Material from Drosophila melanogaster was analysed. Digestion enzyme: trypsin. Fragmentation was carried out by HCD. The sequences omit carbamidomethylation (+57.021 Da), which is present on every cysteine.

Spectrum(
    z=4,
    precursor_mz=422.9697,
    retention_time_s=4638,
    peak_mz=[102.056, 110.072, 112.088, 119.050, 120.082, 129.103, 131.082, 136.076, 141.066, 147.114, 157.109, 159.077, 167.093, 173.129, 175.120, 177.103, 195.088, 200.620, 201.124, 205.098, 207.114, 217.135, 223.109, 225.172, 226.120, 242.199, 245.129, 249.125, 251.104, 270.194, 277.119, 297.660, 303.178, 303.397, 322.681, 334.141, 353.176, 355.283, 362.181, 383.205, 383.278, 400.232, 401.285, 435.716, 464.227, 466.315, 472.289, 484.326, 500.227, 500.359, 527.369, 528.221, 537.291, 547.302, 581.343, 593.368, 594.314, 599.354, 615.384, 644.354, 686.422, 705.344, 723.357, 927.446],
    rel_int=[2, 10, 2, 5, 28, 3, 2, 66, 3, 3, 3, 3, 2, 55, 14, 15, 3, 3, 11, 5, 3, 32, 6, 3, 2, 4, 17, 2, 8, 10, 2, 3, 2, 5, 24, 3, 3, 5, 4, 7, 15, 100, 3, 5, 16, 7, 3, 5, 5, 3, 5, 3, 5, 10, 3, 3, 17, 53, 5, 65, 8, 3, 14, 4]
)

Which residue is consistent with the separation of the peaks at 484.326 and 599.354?
Gap of 115.028 observed, consistent with residue mass 115.027 for aspartate (D).

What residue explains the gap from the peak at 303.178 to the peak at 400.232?
Gap: 97.054 | Match: proline (P) | Residue mass: 97.053

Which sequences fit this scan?
RILTDYGFEGHPQR
Probability: 99%

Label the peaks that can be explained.
102.056 immonium E
110.072 immonium H
112.088 immonium R-NH3
120.082 immonium F
136.076 immonium Y
157.109 y1-H2O
167.093 int GH-CO
175.120 y1
177.103 int GF-CO
195.088 int GH
200.620 y3(2+)
205.098 int GF
226.120 int PQ
242.199 a2
249.125 int FE-CO
270.194 b2
277.119 int FE
297.660 y5(2+)
303.178 y2
334.141 int GFE
353.176 y6-H2O(2+)
355.283 a3
362.181 y6(2+)
383.205 y3-NH3
383.278 b3
400.232 y3
435.716 y7(2+)
464.227 y8(2+)
466.315 b4-H2O
484.326 b4
537.291 y4
581.343 b5-H2O
594.314 y5
599.354 b5
705.344 y6-H2O
723.357 y6
927.446 y8

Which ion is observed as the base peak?
You are looking at y3 at m/z 400.232, which corresponds to the last 3 residues (PQR), charge 1+.

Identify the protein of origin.
NADH dehydrogenase [ubiquinone] iron-sulfur protein 3, mitochondrial (ND-30, Q9VZU4), residues 188 to 201.

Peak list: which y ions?
y1, y2, y3, y4, y5, y6, y7 and y8.

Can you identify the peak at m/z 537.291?
The ion at m/z 537.291 is y4, corresponding to the last 4 residues (HPQR), charge 1+.